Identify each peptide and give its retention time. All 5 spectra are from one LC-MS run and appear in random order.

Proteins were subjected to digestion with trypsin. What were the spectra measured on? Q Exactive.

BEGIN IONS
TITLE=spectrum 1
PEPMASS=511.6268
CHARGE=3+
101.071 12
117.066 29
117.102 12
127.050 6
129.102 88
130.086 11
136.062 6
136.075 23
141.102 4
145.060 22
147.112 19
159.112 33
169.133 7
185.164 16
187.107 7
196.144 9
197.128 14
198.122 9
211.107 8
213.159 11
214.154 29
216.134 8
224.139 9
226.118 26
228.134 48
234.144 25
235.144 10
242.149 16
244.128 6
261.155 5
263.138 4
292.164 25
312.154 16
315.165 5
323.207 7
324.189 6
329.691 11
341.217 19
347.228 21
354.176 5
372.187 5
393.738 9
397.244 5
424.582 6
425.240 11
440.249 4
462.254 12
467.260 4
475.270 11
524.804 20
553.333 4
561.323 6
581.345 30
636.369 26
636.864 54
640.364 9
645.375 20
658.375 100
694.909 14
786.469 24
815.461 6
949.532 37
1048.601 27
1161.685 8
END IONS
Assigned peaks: 147.112: y1+ +K; 234.144: y2+ +S; 347.228: y3+ +L; 462.254: y4+ +D; 561.323: y5+ +V; 658.375: y6+ +P; 329.691: y6++; 786.469: y7+ +K; 393.738: y7++; 949.532: y8+ +Y; 475.270: y8++; 1048.601: y9+ +V; 524.804: y9++; 1161.685: y10+ +I; 581.345: y10++; 645.375: y11++ +Q; 694.909: y12++ +V; 145.060: b2+ +GS; 244.128: b3+ +V; 372.187: b4+ +Q; 129.102: y1-H2O+; 130.086: y1-NH3+; 640.364: y6-H2O+; 636.369: y11-H2O++; 636.864: y11-NH3++; 127.050: b2-H2O+; 226.118: b3-H2O+; 354.176: b4-H2O+; 467.260: b5-H2O+; 117.066: a2+; 216.134: a3+; 159.112: internal-SV-CO; 169.133: internal-PV-CO; 185.164: internal-IV-CO; 187.107: internal-SV; 197.128: internal-PV; 213.159: internal-IV; 214.154: internal-QI-CO; 228.134: internal-VQ; 235.144: internal-VY-CO; 242.149: internal-QI; 263.138: internal-VY; 292.164: internal-YK; 312.154: internal-PVD; 315.165: internal-SVQ; 341.217: internal-VQI; 425.240: internal-PVDL; 440.249: internal-KPVD; 101.071: Q immonium; 136.075: Y immonium
Putative peptide: GSVQIVYKPVDLSK
Posterior probability: 99%
Not ruled out: -
tR = 32.9 min

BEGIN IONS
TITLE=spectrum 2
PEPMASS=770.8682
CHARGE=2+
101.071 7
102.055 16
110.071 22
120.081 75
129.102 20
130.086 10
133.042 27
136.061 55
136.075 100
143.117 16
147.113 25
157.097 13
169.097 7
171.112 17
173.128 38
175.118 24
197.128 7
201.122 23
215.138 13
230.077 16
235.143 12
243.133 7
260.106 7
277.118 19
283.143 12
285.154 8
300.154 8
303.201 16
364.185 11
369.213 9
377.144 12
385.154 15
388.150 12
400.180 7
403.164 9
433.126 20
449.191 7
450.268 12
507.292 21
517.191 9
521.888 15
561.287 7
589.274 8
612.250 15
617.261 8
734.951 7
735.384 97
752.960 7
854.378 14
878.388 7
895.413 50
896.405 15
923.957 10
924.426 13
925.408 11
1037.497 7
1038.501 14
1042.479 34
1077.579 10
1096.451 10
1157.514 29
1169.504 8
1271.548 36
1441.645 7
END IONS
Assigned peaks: 147.113: y1+ +K; 303.201: y3+ +GV; 450.268: y4+ +F; 507.292: y5+ +G; 735.384: y7+ +PM; 895.413: y8+ +C(+57.02); 1042.479: y9+ +F; 1157.514: y10+ +D; 1271.548: y11+ +N; 1441.645: y13+ +GI; 157.097: b2+ +VG; 130.086: y1-NH3+; 878.388: y8-NH3+; 129.102: a2+; 285.154: internal-GIN; 377.144: internal-NDF; 400.180: internal-GIND; 589.274: internal-PMGFGV; 120.081: F immonium; 133.042: C(cam) immonium
Putative peptide: VGINDFC(+57.02)PMGFGVK
Posterior probability: 99%
Not ruled out: -
tR = 40.9 min

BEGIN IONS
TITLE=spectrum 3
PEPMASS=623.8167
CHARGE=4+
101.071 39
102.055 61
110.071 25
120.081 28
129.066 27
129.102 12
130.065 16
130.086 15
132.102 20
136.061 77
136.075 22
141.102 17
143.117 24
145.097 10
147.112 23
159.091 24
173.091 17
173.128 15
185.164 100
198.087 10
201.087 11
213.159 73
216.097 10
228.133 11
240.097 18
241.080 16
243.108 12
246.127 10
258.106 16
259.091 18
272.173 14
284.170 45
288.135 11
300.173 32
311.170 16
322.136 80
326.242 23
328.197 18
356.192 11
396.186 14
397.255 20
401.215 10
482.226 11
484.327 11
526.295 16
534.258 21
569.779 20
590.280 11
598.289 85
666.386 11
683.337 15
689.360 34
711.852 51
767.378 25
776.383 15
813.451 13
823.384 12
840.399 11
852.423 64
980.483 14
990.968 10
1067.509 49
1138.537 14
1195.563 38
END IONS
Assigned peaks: 147.112: y1+ +K; 284.170: y2+ +H; 397.255: y3+ +L; 526.295: y4+ +E; 689.360: y5+ +Y; 852.423: y6+ +Y; 980.483: y7+ +Q; 1067.509: y8+ +S; 534.258: y8++; 1138.537: y9+ +A; 569.779: y9++; 1195.563: y10+ +G; 598.289: y10++; 683.337: y12++ +GI; 711.852: y13++ +G; 840.399: y15++ +EQ; 990.968: y18++ +TAE; 213.159: b2+ +LV; 326.242: b3+ +L; 813.451: b7+; 129.102: y1-H2O+; 130.086: y1-NH3+; 482.226: y7-NH3++; 767.378: y14-NH3++; 666.386: b6-H2O+; 185.164: a2+; 129.066: internal-GA; 145.097: internal-TA-CO; 173.091: internal-TA; 198.087: internal-SQ-H2O; 201.087: internal-AE; 216.097: internal-SQ; 228.133: internal-GGI; 240.097: internal-EQ-H2O; 241.080: internal-EE-H2O; 243.108: internal-QGG; 258.106: internal-EQ; 259.091: internal-EE; 288.135: internal-WT; 356.192: internal-QGGI; 401.215: internal-LWT; 101.071: Q immonium; 102.055: E immonium; 110.071: H immonium; 136.075: Y immonium; 159.091: W immonium
Putative peptide: LVLWTAEEQGGIGASQYYELHK
Posterior probability: 99%
Not ruled out: -
tR = 38.5 min

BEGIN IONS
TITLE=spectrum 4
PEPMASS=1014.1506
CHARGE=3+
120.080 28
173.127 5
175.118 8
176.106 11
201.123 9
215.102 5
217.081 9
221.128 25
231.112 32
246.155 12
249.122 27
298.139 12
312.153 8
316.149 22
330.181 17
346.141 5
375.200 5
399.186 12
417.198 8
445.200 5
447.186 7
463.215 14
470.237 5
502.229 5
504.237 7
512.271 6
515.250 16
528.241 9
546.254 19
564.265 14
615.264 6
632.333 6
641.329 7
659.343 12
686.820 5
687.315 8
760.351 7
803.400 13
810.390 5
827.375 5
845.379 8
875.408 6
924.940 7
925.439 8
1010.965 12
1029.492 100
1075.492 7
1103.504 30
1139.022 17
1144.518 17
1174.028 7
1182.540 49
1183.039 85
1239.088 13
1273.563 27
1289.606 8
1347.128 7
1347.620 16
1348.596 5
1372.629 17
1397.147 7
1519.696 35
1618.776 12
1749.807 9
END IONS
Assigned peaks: 175.118: y1+ +R; 246.155: y2+ +A; 375.200: y3+ +E; 504.237: y4+ +E; 632.333: y5+ +K; 803.400: y7+ +GN; 1029.492: y9+ +PE; 515.250: y9++; 1144.518: y10+ +D; 1273.563: y11+ +E; 1372.629: y12+ +V; 686.820: y12++; 1519.696: y13+ +F; 760.351: y13++; 1618.776: y14+ +V; 1749.807: y15+ +M; 875.408: y15++; 924.940: y16++ +V; 1010.965: y18++ +GD; 1103.504: y20++ +GQ; 1139.022: y21++ +A; 1182.540: y22++ +S; 1239.088: y23++ +I; 1289.606: y24++ +T; 1347.128: y25++ +D; 249.122: b2+ +FT; 463.215: b4+ +VD; 564.265: b5+ +T; 1174.028: y22-NH3++; 231.112: b2-H2O+; 330.181: b3-H2O+; 546.254: b5-H2O+; 659.343: b6-H2O+; 221.128: a2+; 173.127: internal-TV-CO; 201.123: internal-TV; 215.102: internal-VD; 217.081: internal-DT; 298.139: internal-TVD-H2O; 316.149: internal-TVD; 346.141: internal-DVM; 417.198: internal-TVDT; 120.080: F immonium; 687.315: y12++ iso1; 925.439: y16++ iso1; 1183.039: y22++ iso1; 1347.620: y25++ iso1
Putative peptide: FTVDTISAGQGDVMVFVEDPEGNKEEAR
Posterior probability: 90%
Not ruled out: -
tR = 39.9 min

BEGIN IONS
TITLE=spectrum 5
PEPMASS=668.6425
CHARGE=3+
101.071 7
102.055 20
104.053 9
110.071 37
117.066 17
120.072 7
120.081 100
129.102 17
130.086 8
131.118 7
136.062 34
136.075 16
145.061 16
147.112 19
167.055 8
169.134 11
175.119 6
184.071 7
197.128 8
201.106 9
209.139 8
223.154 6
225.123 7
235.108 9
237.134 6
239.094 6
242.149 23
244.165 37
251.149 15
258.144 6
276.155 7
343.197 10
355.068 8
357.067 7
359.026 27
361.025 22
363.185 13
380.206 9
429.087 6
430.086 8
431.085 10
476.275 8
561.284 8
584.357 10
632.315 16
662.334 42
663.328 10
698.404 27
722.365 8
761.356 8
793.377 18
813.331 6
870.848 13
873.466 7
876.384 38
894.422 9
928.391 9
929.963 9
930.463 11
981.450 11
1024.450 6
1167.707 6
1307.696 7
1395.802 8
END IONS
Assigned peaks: 147.112: y1+ +K; 276.155: y2+ +E; 363.185: y3+ +S; 476.275: y4+ +I; 662.334: y6+ +GE; 793.377: y7+ +M; 894.422: y8+ +T; 981.450: y9+ +S; 251.149: b2+ +HL; 561.284: b4+ +FY; 632.315: b5+ +A; 761.356: b6+ +E; 876.384: b7+ +D; 129.102: y1-H2O+; 130.086: y1-NH3+; 258.144: y2-H2O+; 380.206: b3-H2O+; 223.154: a2+; 235.108: internal-YA; 102.055: E immonium; 104.053: M immonium; 110.071: H immonium; 120.081: F immonium; 136.075: Y immonium
Putative peptide: HLFYAEDFSTMGEISEK
Posterior probability: 99%
Not ruled out: -
tR = 38.1 min